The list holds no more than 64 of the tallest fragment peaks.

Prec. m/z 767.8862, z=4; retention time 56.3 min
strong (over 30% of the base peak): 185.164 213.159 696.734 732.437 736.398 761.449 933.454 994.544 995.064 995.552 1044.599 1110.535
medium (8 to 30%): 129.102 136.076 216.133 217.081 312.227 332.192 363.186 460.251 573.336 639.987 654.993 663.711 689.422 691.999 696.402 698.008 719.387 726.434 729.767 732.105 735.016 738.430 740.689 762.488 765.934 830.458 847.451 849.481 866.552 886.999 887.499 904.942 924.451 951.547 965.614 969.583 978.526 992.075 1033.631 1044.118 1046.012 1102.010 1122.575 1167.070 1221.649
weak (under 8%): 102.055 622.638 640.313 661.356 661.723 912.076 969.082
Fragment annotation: imm. E = 102.055 | y1-H2O = 129.102 | imm. Y = 136.076 | y3 = 332.192 | y4 = 460.251 | y5 = 573.336 | b16 3+ = 622.638 | b17 3+ = 654.993 | y6 = 736.398 | b19 3+ = 740.689 | y7 = 849.481 | b15 2+ = 904.942 | b16-H2O 2+ = 924.451 | b16 2+ = 933.454 | y8 = 978.526 | b18 2+ = 1046.012 | b19-NH3 2+ = 1102.010 | b19 2+ = 1110.535 | b20 2+ = 1167.070
Match: C[Trioxidation]TLNRNALRRPSYTNGPQEIYIQQGK 0.30
Observed mass: 3067.516 Da

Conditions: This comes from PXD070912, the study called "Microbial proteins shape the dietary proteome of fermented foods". Metaproteomic survey of 17 fermented foods, each analysed in triplicate, to measure how much microbial protein contributes to the food proteome. This subset holds three tempeh runs. Recorded for this sample: material: tempeh; extract: SDS lysate, S-Trap tryptic peptides. The peptides result from digestion with trypsin. Instrument = Orbitrap Exploris 480; fragmentation = HCD.